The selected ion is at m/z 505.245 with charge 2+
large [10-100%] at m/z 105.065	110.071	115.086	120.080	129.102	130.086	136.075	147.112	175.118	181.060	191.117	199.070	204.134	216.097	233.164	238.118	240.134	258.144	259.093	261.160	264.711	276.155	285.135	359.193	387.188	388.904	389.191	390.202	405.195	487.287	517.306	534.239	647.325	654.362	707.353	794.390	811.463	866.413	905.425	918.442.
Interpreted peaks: 147.112 [y1 +K], 276.155 [y2 +E], 405.195 [y3 +E], 534.239 [y4 +E], 647.325 [y5 +L], 794.390 [y6 +F], 216.097 [b2 +SQ], 129.102 [y1-H2O], 130.086 [y1-NH3], 258.144 [y2-H2O], 387.188 [y3-H2O], 905.425 [y7-NH3], 199.070 [b2-NH3], 233.164 [int. FL-CO], 259.093 [int. EE], 261.160 [int. FL], 390.202 [int. FLE], 120.080 [imm. F]
Top hit: SQFLEEEK
Probability correct: 0.99
PTMs: none | Chemical formula: C44H68N10O17 | Calculated monoisotopic mass: 1008.4764 Da | Share of listed intensity explained: 60% | Bonds covered: 6 of 7 | Protein's organism: Flavobacterium johnsoniae

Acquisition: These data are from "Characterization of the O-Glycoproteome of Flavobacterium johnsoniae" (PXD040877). The sample comes from Flavobacterium johnsoniae UW101. Sample conditions: strain: UW101; extract: SDS-PAGE gel bands, trypsin digest. The proteins had been digested by trypsin. Acquisition instrument: Orbitrap Fusion Lumos.